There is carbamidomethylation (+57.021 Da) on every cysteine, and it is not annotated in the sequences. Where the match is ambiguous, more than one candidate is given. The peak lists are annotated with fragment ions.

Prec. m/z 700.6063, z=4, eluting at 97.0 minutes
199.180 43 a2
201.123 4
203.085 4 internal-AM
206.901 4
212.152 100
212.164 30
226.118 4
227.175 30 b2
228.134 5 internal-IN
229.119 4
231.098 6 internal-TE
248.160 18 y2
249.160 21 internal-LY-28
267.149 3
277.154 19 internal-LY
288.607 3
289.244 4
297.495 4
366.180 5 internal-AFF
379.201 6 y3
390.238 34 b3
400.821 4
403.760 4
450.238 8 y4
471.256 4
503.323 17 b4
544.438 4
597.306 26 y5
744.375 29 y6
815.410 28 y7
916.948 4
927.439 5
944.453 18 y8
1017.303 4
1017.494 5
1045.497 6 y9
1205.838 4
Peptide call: ILYLINQGEHLGTTEATEAFFAMTK as its M+1 isotope [highly likely]
Elemental formula: C127H196N30O39S
Explained intensity: 62%
Cleavages seen: 11 of 24
From protein: Coatomer subunit gamma-1 (COPG1, Q9Y678)
Residues whose order the peaks leave open: I5-A16, T24-K25

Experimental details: Sample organism: Homo sapiens. Recorded for this sample: strain: primary adipose-derived stem cells; medium: StemPro E8 serum- and albumin-free medium; time: 24 h preconditioning; method: nanoUPLC C18 reversed phase, Q Exactive Plus, positive mode, label-free. The digest was prepared with trypsin. MS2 fragmentation method: HCD.